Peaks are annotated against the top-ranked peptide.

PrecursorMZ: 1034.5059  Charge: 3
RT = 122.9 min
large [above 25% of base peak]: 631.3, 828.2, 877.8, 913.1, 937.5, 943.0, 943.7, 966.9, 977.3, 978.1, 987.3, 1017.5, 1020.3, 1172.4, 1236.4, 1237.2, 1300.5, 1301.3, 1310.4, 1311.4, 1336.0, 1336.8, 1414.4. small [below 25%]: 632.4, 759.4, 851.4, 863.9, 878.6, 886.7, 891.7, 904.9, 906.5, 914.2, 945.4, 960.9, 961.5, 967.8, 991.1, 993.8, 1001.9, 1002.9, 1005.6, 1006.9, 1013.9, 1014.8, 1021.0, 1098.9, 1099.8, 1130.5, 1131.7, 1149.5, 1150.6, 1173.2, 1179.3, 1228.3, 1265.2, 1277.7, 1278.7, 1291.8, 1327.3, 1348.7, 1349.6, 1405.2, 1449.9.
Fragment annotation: {"631.3": "y6", "759.4": "y7", "906.5": "y8", "1149.5": "y10", "1277.7": "y11", "1348.7": "y12", "1130.5": "b10", "828.2": "b15(2+)", "877.8": "b16(2+)", "913.1": "b17(2+)", "977.3": "b18(2+)", "1098.9": "b20(2+)", "1172.4": "b21(2+)", "1236.4": "b22(2+)", "1300.5": "b24(2+)", "1336.0": "b25(2+)", "943.0": "b26(3+)", "945.4": "b8-NH3", "632.4": "y6 13C", "1278.7": "y11 13C", "1349.6": "y12 13C"}
Proposed peptides:
* VQAQHPDWPAPQVEAVAQDQFQGAARAW: good
PTMs: none
Chemical formula: C139H201N41O41
Mass error: +1.8 ppm
Intensity explained: 36%
Bonds covered: 11 of 27
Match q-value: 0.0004
Source protein: Hyaluronidase-1 (HYAL1, Q12794)
Species: Homo sapiens
Observed mass: 3100.496 Da

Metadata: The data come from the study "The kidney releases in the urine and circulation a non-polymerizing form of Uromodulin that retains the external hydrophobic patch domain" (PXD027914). Organism: Homo sapiens. The sample: method: Orbitrap Fusion Lumos, chymotrypsin digest, CID. Proteins were digested with chymotrypsin. Frag. method: CID. Fragments were measured at unit resolution, so match them within 0.5 m/z.